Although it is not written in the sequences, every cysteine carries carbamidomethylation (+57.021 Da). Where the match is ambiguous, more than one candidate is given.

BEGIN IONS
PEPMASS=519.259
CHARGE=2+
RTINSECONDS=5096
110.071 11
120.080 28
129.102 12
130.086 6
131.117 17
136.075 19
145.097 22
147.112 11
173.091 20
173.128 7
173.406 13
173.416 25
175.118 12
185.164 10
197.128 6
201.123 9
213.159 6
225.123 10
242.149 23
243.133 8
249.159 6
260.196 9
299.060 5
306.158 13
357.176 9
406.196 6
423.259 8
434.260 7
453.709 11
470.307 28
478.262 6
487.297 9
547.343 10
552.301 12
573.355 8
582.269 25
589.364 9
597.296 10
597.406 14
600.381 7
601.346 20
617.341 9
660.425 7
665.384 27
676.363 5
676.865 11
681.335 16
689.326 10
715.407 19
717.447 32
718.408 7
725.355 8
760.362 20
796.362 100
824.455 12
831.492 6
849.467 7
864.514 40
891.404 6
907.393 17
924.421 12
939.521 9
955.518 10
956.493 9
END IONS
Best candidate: LQDVFEMR
Confidence in the match: 99%
Modified residues: none | Calculated mass: 1036.5012 Da | Bonds covered: 6 of 7 | Measured neutral mass: 1036.503 Da | Residues the ladder does not order: F5-E6
Fragment annotation:
| m/z | ion |
|---|---|
| 120.080 | immonium F |
| 175.118 | y1 |
| 225.123 | b2-NH3 |
| 242.149 | b2 |
| 306.158 | y2 |
| 357.176 | b3 |
| 453.709 | y7-H2O^2 |
| 582.269 | y4 |
| 681.335 | y5 |
| 796.362 | y6 |
| 907.393 | y7-NH3 |
| 924.421 | y7 |
Further peaks fit a co-eluting peptide: TAFGIISTVK (2+, m/z 518.81): y1 147.112, b2 173.091, y4 434.260, y5 547.343, y6 660.425, y7 717.447, y8 864.514

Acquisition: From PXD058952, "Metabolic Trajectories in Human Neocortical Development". Biological source: Homo sapiens. Digestion enzyme: trypsin. Which instrument and fragmentation? Orbitrap Fusion and HCD.